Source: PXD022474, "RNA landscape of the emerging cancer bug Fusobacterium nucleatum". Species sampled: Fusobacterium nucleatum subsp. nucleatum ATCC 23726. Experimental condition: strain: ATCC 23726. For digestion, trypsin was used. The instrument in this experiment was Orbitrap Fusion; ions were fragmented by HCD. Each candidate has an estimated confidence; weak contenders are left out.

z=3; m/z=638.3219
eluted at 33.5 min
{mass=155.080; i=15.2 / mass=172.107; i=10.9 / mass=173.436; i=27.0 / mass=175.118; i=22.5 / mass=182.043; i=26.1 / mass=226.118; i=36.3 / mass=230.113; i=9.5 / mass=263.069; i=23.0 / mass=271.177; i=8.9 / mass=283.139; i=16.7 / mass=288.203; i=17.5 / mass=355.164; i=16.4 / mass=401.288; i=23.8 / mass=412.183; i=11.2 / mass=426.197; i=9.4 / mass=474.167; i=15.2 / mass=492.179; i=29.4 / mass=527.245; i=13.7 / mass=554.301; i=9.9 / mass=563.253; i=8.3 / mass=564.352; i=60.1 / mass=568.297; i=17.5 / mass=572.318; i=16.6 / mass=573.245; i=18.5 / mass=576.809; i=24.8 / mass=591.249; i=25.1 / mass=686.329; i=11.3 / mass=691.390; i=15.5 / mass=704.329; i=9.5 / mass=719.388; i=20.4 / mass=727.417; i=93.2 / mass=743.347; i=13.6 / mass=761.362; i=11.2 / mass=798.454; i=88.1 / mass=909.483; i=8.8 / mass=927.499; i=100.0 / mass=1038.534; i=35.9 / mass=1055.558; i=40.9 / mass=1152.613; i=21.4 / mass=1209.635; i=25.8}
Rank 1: DM[Oxidation]TGAVLGPQEAYYIIR 99%
Theoretical neutral mass: 1911.9400 Da
Bond coverage: 13 of 16
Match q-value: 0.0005
From protein: L-methionine gamma-lyase (FN1419, Q8RDT4)
Residues: 239-255
Organism: Fusobacterium nucleatum
Order taken from the database: D1-M2, T3-A5
Interpreted peaks: 175.118 -> y1, 226.118 -> int(PQ), 230.113 -> int(TGA), 263.069 -> b2, 271.177 -> y2-NH3, 288.203 -> y2, 355.164 -> int(PQE), 401.288 -> y3, 412.183 -> int(GPQE), 426.197 -> int(PQEA), 474.167 -> b5-H2O, 492.179 -> b5, 527.245 -> b6-CH4SO, 563.253 -> a6, 564.352 -> y4, 568.297 -> y9-NH3 2+, 573.245 -> b6-H2O, 576.809 -> y9 2+, 591.249 -> b6, 686.329 -> b7-H2O, 704.329 -> b7, 727.417 -> y5, 743.347 -> b8-H2O, 761.362 -> b8, 798.454 -> y6, 909.483 -> y7-H2O, 927.499 -> y7, 1038.534 -> y8-NH3, 1055.558 -> y8, 1152.613 -> y9, 1209.635 -> y10